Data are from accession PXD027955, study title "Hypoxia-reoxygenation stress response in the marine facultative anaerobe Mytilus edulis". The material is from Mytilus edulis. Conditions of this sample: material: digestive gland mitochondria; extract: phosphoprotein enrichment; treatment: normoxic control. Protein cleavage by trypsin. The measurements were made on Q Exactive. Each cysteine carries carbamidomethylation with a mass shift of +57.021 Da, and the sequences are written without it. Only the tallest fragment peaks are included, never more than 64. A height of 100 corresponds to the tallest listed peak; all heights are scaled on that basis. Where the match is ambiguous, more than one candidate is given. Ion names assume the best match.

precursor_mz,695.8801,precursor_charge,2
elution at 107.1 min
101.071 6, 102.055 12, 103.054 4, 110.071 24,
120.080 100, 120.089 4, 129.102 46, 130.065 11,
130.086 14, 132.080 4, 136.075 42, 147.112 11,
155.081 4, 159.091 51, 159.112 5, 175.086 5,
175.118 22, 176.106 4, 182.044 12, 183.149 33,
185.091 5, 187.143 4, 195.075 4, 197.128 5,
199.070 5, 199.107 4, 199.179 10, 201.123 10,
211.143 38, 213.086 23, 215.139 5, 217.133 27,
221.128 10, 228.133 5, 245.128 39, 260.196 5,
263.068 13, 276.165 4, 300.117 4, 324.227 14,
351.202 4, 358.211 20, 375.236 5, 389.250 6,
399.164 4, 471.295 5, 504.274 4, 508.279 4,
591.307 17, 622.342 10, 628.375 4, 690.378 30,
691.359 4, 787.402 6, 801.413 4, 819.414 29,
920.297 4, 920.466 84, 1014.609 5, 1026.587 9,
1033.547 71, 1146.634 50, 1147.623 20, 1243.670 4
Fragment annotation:
m/z 175.118: y1 +R
m/z 276.165: y2 +T
m/z 375.236: y3 +V
m/z 504.274: y4 +E
m/z 591.307: y5 +S
m/z 690.378: y6 +V
m/z 819.414: y7 +E
m/z 920.466: y8 +T
m/z 1033.547: y9 +L
m/z 1146.634: y10 +L
m/z 1243.670: y11 +P
m/z 622.342: y11²⁺
m/z 245.128: b2 +FP
m/z 358.211: b3 +L
m/z 471.295: b4 +L
m/z 801.413: y7-H2O
m/z 508.279: y9-H2O²⁺
m/z 217.133: a2
m/z 183.149: PL-CO internal
m/z 187.143: LT-CO internal
m/z 197.128: LT-H2O internal
m/z 201.123: VT internal
m/z 211.143: PL internal
m/z 215.139: LT internal
m/z 324.227: PLL internal
m/z 102.055: E immonium
m/z 120.080: F immonium
Interpretation: FPLLTEVSEVTR (0.99)
Molecular formula: C63H103N15O20 | Calculated monoisotopic mass: 1389.7504 Da | Bond coverage: 11 of 11 | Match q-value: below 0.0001 | From protein: Large ribosomal subunit protein mL49 (MEDL_61967, A0A8S3UYR2) | Position in protein: 155-166 | Taxon: Mytilus edulis